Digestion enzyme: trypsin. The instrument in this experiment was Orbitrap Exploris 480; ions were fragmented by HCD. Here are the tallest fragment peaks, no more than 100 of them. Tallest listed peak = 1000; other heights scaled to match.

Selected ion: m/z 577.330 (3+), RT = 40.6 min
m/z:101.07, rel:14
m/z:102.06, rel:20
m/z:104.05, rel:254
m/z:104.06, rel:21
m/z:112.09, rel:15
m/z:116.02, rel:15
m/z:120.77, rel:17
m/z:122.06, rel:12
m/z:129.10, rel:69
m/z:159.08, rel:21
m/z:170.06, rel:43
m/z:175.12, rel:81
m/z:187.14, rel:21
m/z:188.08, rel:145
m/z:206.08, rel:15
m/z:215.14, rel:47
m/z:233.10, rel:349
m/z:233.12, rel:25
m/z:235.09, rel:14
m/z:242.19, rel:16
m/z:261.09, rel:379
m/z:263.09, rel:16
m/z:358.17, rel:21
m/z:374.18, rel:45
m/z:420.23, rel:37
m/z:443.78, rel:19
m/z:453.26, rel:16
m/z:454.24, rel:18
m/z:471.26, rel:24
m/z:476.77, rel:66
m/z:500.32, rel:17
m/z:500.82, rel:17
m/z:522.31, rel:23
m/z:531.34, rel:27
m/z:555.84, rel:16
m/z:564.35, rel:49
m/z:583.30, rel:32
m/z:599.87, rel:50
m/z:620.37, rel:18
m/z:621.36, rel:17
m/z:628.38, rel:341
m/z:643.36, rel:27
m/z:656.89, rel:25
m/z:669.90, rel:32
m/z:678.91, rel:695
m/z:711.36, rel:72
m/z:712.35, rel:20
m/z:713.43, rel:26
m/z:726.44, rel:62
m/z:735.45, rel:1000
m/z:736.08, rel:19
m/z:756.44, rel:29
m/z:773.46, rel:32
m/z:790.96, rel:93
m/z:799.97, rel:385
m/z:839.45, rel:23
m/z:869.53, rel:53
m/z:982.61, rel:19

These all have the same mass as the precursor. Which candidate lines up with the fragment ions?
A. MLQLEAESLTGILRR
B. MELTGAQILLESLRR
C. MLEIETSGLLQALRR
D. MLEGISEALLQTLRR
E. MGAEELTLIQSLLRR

Final answer: B, MELTGAQILLESLRR. Number of matched b and y ions: 2 for A, 13 for B, 4 for C, 4 for D and 2 for E.

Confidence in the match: near certain
Assigned peaks: 101.07 imm(Q); 102.06 imm(E); 104.05 imm(M); 112.09 imm(R-NH3); 159.08 internal TG; 175.12 y1+; 187.14 internal LT-CO; 215.14 internal LT; 233.10 a2+; 261.09 b2+; 358.17 internal TGAQ; 374.18 b3+; 443.78 y7++; 500.32 y8++; 500.82 y8++ iso1; 531.34 y4+; 555.84 y9-NH3++; 564.35 y9++; 599.87 y10++; 628.38 y11++; 643.36 y5-NH3+; 669.90 y12-H2O++; 678.91 y12++; 726.44 y13-H2O++; 735.45 y13++; 756.44 y6-NH3+; 773.46 y6+; 790.96 y14-H2O++; 799.97 y14++; 869.53 y7-NH3+; 982.61 y8-NH3+